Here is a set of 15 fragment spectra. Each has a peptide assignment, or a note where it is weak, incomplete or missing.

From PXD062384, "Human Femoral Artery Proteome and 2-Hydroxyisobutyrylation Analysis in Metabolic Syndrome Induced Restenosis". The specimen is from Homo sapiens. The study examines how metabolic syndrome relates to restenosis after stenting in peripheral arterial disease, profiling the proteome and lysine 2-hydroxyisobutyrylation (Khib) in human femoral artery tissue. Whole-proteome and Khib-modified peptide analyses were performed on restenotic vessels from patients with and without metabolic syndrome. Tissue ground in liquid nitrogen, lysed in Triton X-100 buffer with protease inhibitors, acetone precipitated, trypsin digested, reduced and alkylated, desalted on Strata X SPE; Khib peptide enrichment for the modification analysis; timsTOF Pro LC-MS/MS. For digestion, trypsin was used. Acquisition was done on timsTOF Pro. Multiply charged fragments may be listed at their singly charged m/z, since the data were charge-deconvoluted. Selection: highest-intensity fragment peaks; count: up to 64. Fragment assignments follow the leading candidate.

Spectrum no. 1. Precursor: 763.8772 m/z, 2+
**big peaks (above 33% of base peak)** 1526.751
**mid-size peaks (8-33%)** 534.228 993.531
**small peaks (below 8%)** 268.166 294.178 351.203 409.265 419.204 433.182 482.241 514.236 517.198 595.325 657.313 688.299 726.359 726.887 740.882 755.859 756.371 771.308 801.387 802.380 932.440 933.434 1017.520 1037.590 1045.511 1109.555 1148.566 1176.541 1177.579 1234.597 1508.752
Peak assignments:
294.178 y2 +FK
351.203 y3 +G
482.241 y4 +M
595.325 y5 +L
726.359 y6 +M
993.531 y9 +PGL
419.204 b3 +RFD
534.228 b4 +D
688.299 b6 +PG
801.387 b7 +L
932.440 b8 +M
1045.511 b9 +L
1176.541 b10 +M
517.198 b4-NH3
1017.520 a9
1526.751 precursor
268.166 internal-PGL
Assignment: RFDDPGLMLMGFK
Reliability: 0.99
Elemental formula: C69H107N17O18S2; Intensity explained: 84%; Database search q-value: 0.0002; Source protein: X-ray repair cross-complementing protein 6 (XRCC6, P12956); Order not shown by the fragments: R1-D3, P5-G6, F12-K13

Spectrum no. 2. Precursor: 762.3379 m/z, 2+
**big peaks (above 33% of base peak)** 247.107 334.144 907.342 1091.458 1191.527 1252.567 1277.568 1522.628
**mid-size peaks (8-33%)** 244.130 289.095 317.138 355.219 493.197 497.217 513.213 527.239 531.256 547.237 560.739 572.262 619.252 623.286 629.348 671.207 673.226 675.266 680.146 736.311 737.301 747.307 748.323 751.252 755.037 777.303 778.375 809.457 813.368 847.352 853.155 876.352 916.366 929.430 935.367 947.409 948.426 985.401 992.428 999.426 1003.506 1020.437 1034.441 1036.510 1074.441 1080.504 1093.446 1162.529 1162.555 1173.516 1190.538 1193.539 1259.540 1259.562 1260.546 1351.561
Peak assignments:
247.107 y2 +PM
334.144 y3 +S
244.130 b3 +GVS
619.252 b6 +SC[Carbamidomethyl]Q
747.307 b7 +Q
907.342 b8 +C[Carbamidomethyl]
1020.437 b9 +L
1091.458 b10 +A
1190.538 b11 +V
1277.568 b12 +S
1074.441 b10-NH3
1173.516 b11-NH3
1259.540 b12-H2O
1260.546 b12-NH3
992.428 a9
Assignment: GVSSC[Carbamidomethyl]QQC[Carbamidomethyl]LAVSPM
Reliability: 0.99
Elemental formula: C60H102N18O22S3; Intensity explained: 37%; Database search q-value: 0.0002; Source protein: Integrin beta-3 (ITGB3, P05106); Order not shown by the fragments: G1-S3, S4-Q6, P13-M14

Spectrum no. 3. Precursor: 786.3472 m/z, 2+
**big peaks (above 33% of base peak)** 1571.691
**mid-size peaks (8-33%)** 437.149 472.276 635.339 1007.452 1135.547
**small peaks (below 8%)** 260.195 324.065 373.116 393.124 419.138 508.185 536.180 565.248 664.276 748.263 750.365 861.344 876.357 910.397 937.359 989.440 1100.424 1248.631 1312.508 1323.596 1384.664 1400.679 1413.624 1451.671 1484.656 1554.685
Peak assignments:
260.195 y2 +IK
472.276 y4 +PD
635.339 y5 +Y
750.365 y6 +D
910.397 y7 +C[Carbamidomethyl]
1007.452 y8 +P
1135.547 y9 +K
1248.631 y10 +L
324.065 b2 +C[Cysteinyl]T
437.149 b3 +L
565.248 b4 +K
937.359 b7 +PC[Carbamidomethyl]D
1100.424 b8 +Y
1312.508 b10 +PD
989.440 y8-H2O
419.138 b3-H2O
1571.691 precursor
373.116 internal-PC[Carbamidomethyl]D
536.180 internal-PC[Carbamidomethyl]DY
748.263 internal-PC[Carbamidomethyl]DYPD
Assignment: C[Cysteinyl]TLKPC[Carbamidomethyl]DYPDIK
Reliability: 0.85
Elemental formula: C66H106N16O22S3; Intensity explained: 92%; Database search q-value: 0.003; Source protein: Complement factor H (CFH, P08603); Order not shown by the fragments: C1-T2, P9-D10, I11-K12

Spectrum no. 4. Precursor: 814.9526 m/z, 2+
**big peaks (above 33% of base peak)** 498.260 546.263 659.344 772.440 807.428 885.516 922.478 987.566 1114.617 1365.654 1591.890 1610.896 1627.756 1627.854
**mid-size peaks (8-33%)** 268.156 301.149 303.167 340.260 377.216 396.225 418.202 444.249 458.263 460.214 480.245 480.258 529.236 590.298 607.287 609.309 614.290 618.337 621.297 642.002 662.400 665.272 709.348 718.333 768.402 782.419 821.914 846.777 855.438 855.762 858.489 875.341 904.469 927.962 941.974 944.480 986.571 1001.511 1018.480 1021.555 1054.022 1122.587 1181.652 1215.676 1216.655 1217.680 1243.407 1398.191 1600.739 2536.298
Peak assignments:
418.202 y4
546.263 y5 +Q
659.344 y6 +I
772.440 y7 +L
885.516 y8 +L
986.571 y9 +T
1114.617 y10 +Q
1215.676 y11 +T
301.149 b3 +QAT
529.236 y5-NH3
396.225 b4-H2O
498.260 b5-NH3
340.260 internal-LLI
Assignment: QATLTQTLLIQN[Deamidated]GAR
Reliability: 0.90
Elemental formula: C69H121N21O24; Intensity explained: 29%; Source protein: Integrin alpha-5 (ITGA5, P08648); Order not shown by the fragments: Q1-T3, N12-R15

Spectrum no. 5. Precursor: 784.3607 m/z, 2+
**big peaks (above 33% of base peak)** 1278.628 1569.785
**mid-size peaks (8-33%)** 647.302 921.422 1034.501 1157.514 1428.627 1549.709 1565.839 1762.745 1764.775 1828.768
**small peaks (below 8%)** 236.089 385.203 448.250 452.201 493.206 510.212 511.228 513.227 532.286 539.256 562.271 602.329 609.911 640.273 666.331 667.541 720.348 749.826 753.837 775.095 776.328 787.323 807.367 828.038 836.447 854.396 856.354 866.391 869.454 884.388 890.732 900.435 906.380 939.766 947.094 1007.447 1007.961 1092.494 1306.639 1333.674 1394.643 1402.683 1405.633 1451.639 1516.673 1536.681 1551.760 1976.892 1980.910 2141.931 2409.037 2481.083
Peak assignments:
562.271 y4
720.348 y6 +GT
807.367 y7 +S
921.422 y8 +N
1034.501 y9 +L
1278.628 y11 +PF
647.302 b6
452.201 y8-H2O²⁺
Assignment: SSDPFLNSGTYHSR
Reliability: 0.90
Elemental formula: C67H98N20O24; Intensity explained: 19%; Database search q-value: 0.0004; Source protein: Transcriptional coactivator YAP1 (YAP1, P46937); Order not shown by the fragments: S1-D3, P4-F5, G9-T10, Y11-R14

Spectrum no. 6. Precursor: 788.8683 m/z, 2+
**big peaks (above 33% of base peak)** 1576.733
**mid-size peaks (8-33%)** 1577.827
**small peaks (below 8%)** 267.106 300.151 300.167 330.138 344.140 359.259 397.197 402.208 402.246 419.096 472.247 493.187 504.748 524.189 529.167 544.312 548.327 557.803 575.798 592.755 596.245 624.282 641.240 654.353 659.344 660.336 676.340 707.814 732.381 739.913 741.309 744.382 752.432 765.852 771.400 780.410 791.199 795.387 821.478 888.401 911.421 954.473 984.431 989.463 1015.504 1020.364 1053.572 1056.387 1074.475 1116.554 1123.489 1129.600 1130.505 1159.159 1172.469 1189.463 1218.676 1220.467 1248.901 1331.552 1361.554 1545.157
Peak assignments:
359.259 y3 +LVK
821.478 y7
1015.504 y9 +GD[Cation:Na]
1116.554 y10 +T
330.138 b4
1331.552 b13
1576.733 precursor
Assignment: GGNTMTGDAIDYLVK and a sodium ion in place of a proton (+21.982 Da), position not fixed by the fragments
Reliability: 0.40

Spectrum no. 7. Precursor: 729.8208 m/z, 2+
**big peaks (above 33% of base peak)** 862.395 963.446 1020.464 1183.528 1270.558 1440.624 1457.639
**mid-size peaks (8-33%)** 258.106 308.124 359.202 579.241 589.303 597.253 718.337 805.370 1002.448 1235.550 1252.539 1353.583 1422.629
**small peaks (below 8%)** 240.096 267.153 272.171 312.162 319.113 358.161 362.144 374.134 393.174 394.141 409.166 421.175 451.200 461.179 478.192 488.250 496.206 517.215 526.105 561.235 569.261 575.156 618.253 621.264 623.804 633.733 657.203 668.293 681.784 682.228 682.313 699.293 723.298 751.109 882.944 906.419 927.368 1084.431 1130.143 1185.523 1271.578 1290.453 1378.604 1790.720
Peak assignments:
272.171 y2 +PR
359.202 y3 +S
488.250 y4 +E
589.303 y5 +T
718.337 y6 +E
805.370 y7 +S
862.395 y8 +G
963.446 y9 +T
1020.464 y10 +G
1183.528 y11 +Y
1270.558 y12 +S
496.206 b5
597.253 b6 +T
1002.448 y10-H2O
1252.539 y12-H2O
1353.583 y13-H2O
258.106 b3-H2O
421.175 b4-H2O
478.192 b5-H2O
579.241 b6-H2O
723.298 b8-H2O
569.261 a6
308.124 internal-SYG
Assignment: STSYGTGSETESPR
Reliability: 0.99
Elemental formula: C58H91N17O27; Intensity explained: 63%; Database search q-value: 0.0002; Source protein: Fibrinogen alpha chain (FGA, P02671); Order not shown by the fragments: S1-T2, P13-R14

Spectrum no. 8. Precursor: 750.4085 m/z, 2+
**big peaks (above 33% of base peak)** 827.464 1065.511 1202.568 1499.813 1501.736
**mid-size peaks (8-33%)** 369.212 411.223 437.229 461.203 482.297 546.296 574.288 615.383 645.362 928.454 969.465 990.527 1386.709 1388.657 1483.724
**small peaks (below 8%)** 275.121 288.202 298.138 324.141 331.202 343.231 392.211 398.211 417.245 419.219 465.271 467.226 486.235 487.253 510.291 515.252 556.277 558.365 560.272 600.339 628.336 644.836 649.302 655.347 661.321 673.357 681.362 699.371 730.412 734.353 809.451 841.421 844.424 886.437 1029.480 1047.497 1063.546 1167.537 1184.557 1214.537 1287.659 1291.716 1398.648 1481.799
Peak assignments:
343.231 y3 +PVK
558.365 y5 +SK
615.383 y6 +G
730.412 y7 +D
827.464 y8 +P
990.527 y9 +Y
1287.659 y12 +N[Ammonia-loss]SL
1386.709 y13 +V
510.291 b5
673.357 b6 +Y
1029.480 b10
809.451 y8-H2O
487.253 y9-NH3²⁺
655.347 b6-H2O
482.297 a5
645.362 a6
1499.813 precursor
298.138 internal-N[Ammonia-loss]SL
461.203 internal-N[Ammonia-loss]SLY
Assignment: LVN[Ammonia-loss]SLYPDGSKPVK
Reliability: 0.70

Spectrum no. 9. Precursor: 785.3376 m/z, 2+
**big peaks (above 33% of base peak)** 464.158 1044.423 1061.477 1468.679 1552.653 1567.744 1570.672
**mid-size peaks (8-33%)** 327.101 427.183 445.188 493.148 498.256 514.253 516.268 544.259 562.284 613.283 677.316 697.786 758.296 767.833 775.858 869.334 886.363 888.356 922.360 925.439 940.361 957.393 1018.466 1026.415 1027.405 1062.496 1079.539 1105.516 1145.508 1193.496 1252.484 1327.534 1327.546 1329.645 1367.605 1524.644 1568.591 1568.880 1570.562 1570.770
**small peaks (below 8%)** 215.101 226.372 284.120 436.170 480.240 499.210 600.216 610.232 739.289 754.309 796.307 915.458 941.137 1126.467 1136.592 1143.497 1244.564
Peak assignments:
758.296 y5
886.363 y6 +Q
957.393 y7 +A
1044.423 y8 +S
1143.497 y9 +V
1327.546 y11 +SD[Dehydrated]
427.183 b4
613.283 b6 +VS
610.232 y4-NH3
869.334 y6-NH3
940.361 y7-NH3
1026.415 y8-H2O
1027.405 y8-NH3
1126.467 y9-NH3
Assignment: LESD[Dehydrated]VSAQMEYC[Carbamidomethyl]R
Reliability: 0.55
Next best: LES[Dehydrated]DVSAQMEYC[Carbamidomethyl]R - 0.30
Source protein: Fibrinogen beta chain (FGB, P02675)

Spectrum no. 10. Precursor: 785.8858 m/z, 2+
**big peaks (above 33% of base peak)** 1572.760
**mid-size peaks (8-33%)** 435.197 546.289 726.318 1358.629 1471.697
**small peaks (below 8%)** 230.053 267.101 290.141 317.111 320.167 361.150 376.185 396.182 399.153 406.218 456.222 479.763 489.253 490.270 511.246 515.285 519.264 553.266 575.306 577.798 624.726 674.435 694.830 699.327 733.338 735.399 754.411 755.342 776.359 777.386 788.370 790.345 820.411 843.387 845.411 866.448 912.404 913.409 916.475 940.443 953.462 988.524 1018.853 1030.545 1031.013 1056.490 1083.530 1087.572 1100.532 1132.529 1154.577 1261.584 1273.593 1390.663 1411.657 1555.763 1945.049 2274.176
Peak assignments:
376.185 y3 +NDK
546.289 y5 +GL
694.830 y11²⁺
320.167 b3 +[Delta:H(2)C(2)]-VGH
435.197 b4 +D
726.318 b6 +YQ
912.404 b7 +W
777.386 precursor-NH3²⁺
Assignment: [Delta:H(2)C(2)]-VGHDYQWIGLNDK
Reliability: 0.25

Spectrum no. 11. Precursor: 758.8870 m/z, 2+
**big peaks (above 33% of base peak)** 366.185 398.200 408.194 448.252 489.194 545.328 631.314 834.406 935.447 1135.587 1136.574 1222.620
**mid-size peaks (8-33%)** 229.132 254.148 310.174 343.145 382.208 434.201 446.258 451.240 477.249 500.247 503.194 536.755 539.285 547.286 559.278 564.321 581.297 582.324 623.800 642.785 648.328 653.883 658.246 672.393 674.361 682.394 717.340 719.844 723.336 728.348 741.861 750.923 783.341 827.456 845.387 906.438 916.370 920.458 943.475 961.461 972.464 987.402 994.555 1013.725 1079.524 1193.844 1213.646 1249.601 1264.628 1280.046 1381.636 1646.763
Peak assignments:
446.258 y4
545.328 y5 +V
674.361 y6 +E
834.406 y7 +C[Carbamidomethyl]
935.447 y8 +T
1135.587 y10 +SL
254.148 b2 +[Delta:H(2)C(2)]-QV
382.208 b3 +Q
582.324 b5 +SL
972.464 b8 +TC[Carbamidomethyl]E
559.278 y10-H2O²⁺
623.800 y11-NH3²⁺
564.321 b5-H2O
Assignment: [Delta:H(2)C(2)]-QVQSLTC[Carbamidomethyl]EVDALK
Reliability: 0.90
Intensity explained: 26%; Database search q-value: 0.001; Source protein: Vimentin (VIM, P08670); Order not shown by the fragments: Q1-V2, S4-L5, D10-K13

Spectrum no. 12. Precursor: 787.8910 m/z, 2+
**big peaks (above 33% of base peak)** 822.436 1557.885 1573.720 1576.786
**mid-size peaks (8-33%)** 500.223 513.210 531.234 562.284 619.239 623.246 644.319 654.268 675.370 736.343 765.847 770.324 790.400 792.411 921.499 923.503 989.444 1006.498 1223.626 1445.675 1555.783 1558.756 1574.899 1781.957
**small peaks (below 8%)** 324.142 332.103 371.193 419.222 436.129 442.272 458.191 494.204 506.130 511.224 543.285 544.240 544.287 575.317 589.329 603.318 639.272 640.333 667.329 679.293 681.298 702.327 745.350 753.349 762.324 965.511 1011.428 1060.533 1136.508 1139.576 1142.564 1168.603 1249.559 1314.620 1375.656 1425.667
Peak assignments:
562.284 y5
675.370 y6 +L
822.436 y7 +F
921.499 y8 +V
371.193 b3 +LEQ
654.268 b6 +GEN[Ammonia-loss]
753.349 b7 +V
1314.620 y12-H2O
Assignment: LEQGEN[Ammonia-loss]VFLQATDK
Reliability: 0.35

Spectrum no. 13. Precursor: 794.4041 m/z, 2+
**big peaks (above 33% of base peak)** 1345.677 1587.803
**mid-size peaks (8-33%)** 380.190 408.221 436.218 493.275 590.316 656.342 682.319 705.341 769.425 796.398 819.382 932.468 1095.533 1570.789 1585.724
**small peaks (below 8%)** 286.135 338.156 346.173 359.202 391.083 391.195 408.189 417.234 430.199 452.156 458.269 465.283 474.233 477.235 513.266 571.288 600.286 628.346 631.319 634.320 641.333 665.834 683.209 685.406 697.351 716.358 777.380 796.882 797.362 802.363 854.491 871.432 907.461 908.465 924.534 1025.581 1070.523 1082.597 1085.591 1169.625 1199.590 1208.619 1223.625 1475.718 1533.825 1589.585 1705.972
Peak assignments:
590.316 y5
705.341 y6 +N[Deamidated]
819.382 y7 +N
932.468 y8 +L
1095.533 y9 +Y
1208.619 y10 +L
1345.677 y11 +H
380.190 b3 +LEH
493.275 b4 +L
656.342 b5 +Y
769.425 b6 +L
600.286 b10²⁺
458.269 y4-H2O
802.363 y7-NH3
465.283 a4
628.346 a5
1587.803 precursor
391.195 internal-YLN
Assignment: LEHLYLNN[Deamidated]NSIEK
Reliability: 0.95
Elemental formula: C70H110N18O24; Intensity explained: 62%; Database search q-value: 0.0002; Source protein: Prolargin (PRELP, P51888); Order not shown by the fragments: L1-E2, N9-S10, I11-K13

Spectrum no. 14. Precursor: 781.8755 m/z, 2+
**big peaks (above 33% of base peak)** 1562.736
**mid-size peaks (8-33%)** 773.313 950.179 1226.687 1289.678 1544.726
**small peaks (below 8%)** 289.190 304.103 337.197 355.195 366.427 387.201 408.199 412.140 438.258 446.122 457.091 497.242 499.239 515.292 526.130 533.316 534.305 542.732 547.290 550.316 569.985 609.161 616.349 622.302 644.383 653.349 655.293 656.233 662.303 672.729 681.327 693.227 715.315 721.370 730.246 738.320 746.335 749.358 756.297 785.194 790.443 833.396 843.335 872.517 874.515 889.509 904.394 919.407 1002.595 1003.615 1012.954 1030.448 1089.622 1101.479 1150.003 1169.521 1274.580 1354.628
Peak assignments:
289.190 y3 +AAK
533.316 y5 +PF
790.443 y7 +EK
889.509 y8 +V
1002.595 y9 +L
1089.622 y10 +S
1226.687 y11 +H
773.313 b6
1030.448 b8 +EK
1274.580 b10 +PF
644.383 y6-NH3
457.091 b3-NH3
656.233 b5-H2O
446.122 a3
Assignment: C[Cysteinyl]NHSLVEKPFAAK
Reliability: 0.85
Elemental formula: C67H107N19O20S2; Intensity explained: 17%; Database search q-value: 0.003; Source protein: Four and a half LIM domains protein 5 (FHL5, Q5TD97); Order not shown by the fragments: C1-N2, E7-K8, P9-F10, A11-K13

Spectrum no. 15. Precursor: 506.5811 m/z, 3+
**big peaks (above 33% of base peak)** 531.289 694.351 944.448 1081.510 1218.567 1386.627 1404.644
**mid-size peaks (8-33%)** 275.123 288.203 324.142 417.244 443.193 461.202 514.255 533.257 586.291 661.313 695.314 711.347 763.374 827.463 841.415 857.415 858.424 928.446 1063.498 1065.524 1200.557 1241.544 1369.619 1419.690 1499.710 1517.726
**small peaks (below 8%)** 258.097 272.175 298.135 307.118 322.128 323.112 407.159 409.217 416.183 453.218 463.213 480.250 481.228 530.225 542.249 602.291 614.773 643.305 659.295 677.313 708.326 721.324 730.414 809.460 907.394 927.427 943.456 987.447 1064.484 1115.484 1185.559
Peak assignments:
288.203 y2 +LR
417.244 y3 +E
531.289 y4 +N
694.351 y5 +Y
841.415 y6 +F
928.446 y7 +S
1065.524 y8 +H
533.257 y8²⁺
1404.644 y10 +W[Oxidation]H
453.218 b3 +IW[Oxidation]H
677.313 b5 +HS
987.447 b7 +FY
514.255 y4-NH3
1185.559 y9-NH3
1386.627 y10-H2O
659.295 b5-H2O
542.249 b8-H2O²⁺
1517.726 precursor
Assignment: IW[Oxidation]HHSFYNELR
Reliability: 0.45
Next best: IWH[Oxidation]HSFYNELR - 0.35